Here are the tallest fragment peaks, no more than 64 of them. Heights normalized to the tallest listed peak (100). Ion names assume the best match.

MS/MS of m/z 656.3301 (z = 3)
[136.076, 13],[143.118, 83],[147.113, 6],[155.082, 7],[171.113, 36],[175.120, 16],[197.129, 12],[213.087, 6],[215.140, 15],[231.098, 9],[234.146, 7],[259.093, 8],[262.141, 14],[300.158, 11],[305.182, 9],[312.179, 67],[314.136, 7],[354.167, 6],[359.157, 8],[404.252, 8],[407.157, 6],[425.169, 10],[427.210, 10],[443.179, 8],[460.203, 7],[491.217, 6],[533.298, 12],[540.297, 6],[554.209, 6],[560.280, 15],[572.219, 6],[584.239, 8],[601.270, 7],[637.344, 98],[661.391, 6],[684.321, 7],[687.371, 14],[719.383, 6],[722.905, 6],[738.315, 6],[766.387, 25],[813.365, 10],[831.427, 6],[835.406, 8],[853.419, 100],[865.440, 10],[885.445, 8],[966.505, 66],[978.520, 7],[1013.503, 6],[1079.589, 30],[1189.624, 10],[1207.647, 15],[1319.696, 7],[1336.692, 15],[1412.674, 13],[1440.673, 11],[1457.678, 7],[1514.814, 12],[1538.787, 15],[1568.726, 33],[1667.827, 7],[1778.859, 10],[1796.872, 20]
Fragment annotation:
m/z 853.419: y_7
m/z 637.344: y_5
m/z 143.118: a_2
m/z 312.179: y_2
m/z 966.505: y_8
m/z 171.113: b_2
m/z 1079.589: y_9
m/z 766.387: y_6
m/z 1796.872: y_15
m/z 175.120: y_1
m/z 1336.692: y_11
m/z 1207.647: y_10
m/z 1538.787: y_13
m/z 300.158: b_3
m/z 1778.859: y_15-H2O
m/z 427.210: y_3
m/z 231.098: ET internal
m/z 259.093: EE internal
m/z 835.406: y_7-H2O
m/z 359.157: TEQ internal
m/z 1667.827: y_14
m/z 460.203: TTEQ internal
m/z 314.136: SEP internal
m/z 213.087: ET-H2O internal
Shortlist:
1. AVEETTEQLLSEPLDHR (prob. 99%)
Modifications: none | Molecular formula: C83H135N23O32 | Theoretical neutral mass: 1965.9643 Da | Mass error: +2.1 ppm | Share of listed intensity explained: 64% | Backbone bonds with an ion: 13 of 16 | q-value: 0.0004 | Observed mass: 1965.968 Da | Order not shown by the fragments: A1-V2, P13-L14

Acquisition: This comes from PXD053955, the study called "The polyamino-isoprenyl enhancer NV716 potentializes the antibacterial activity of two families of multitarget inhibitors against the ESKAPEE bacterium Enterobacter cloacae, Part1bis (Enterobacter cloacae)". The sample was obtained from Enterobacter cloacae. Sample conditions: strain: ATCC 23355; material: cell lysate; extract: streptavidin enrichment of click-labelled proteins. Proteolytic enzyme: trypsin. Spectra from Q Exactive Plus. Fragment m/z values are singly charged equivalents where a charge could be assigned, and as recorded otherwise.